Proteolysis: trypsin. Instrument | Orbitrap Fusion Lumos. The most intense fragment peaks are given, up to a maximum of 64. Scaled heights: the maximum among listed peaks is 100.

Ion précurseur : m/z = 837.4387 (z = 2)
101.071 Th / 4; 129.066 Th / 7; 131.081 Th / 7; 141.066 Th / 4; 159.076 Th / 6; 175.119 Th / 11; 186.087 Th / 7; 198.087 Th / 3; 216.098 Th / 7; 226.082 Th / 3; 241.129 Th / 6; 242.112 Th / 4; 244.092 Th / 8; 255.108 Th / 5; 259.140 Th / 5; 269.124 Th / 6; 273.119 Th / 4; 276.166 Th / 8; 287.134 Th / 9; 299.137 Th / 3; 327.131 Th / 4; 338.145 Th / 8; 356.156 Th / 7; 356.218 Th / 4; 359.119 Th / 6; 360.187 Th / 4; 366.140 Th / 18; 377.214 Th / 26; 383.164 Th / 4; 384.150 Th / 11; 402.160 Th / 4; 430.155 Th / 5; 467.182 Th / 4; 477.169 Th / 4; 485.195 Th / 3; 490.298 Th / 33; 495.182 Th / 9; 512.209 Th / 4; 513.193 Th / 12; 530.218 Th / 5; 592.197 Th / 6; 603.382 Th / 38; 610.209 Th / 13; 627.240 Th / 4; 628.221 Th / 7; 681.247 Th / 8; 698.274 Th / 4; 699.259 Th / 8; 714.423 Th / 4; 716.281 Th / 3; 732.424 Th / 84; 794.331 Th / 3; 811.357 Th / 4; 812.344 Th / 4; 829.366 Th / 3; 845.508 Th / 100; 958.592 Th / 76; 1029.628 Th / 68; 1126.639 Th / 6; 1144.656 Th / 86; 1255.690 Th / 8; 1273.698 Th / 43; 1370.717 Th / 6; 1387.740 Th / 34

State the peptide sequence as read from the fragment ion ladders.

The precursor sits at m/z 837.4387 with charge 2+, so the neutral mass is 1672.863 Da.

y ions: C-terminus first, starting mass water plus a proton (19.018):
y1 175.119: +156.101 = R
y2 276.166: +101.047 = T
y3 377.214: +101.048 = T
y4 490.298: +113.084 = L/I
y5 603.382: +113.084 = L/I
y6 732.424: +129.042 = E
y7 845.508: +113.084 = L/I
y8 958.592: +113.084 = L/I
y9 1029.628: +71.036 = A
y10 1144.656: +115.028 = D
y11 1273.698: +129.042 = E
y12 1387.740: +114.042 = N
MH+ - last y ion: 286.13 = a gap (residues unknown)

From the N-terminus, the b series, with one proton (1.007) as its origin:
b(n) 129.066: +128.059 = maybe Q, or A + G; order not shown
b(n) 186.087: +57.021 = G
b(n) 287.134: +101.047 = T
b(n) 530.218: +243.084 = maybe D + Q, or E + N, or G + W; order not shown
b(n) 716.281: +186.063 = maybe W, or A + D, or E + G; order not shown
b(n) 829.366: +113.085 = L/I

What the steps support is (128.059 Da)GTNEDALLELLTTR; they leave the rest open. L stands for leucine or isoleucine, which have the same mass.

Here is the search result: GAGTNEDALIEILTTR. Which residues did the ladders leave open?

128.059 Da is GA, whose residues add up to 128.059.
The peptide's calculated mass is 1672.863 Da.

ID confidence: very high, 99%
Assigned peaks: 101.071 is a2, 129.066 is b2, 131.081 is internal GT-CO, 141.066 is internal GT-H2O, 159.076 is internal GT, 175.119 is y1, 186.087 is b3, 198.087 is internal TN-H2O, 216.098 is internal TN, 226.082 is internal NE-H2O, 244.092 is internal NE, 255.108 is internal GTN-H2O, 259.140 is y2-NH3, 269.124 is b4-H2O, 273.119 is internal GTN, 276.166 is y2, 287.134 is b4, 356.218 is internal LIE, 359.119 is internal NED, 360.187 is y3-NH3, 377.214 is y3, 383.164 is b5-H2O, 384.150 is b5-NH3, 402.160 is internal GTNE, 430.155 is internal NEDA, 490.298 is y4, 512.209 is b6-H2O, 513.193 is b6-NH3, 530.218 is b6, 603.382 is y5, 627.240 is b7-H2O, 628.221 is b7-NH3, 698.274 is b8-H2O, 699.259 is b8-NH3, 716.281 is b8, 732.424 is y6, 811.357 is b9-H2O, 812.344 is b9-NH3, 829.366 is b9, 845.508 is y7, 958.592 is y8, 1029.628 is y9, 1126.639 is y10-H2O, 1144.656 is y10, 1255.690 is y11-H2O, 1273.698 is y11, 1370.717 is y12-NH3, 1387.740 is y12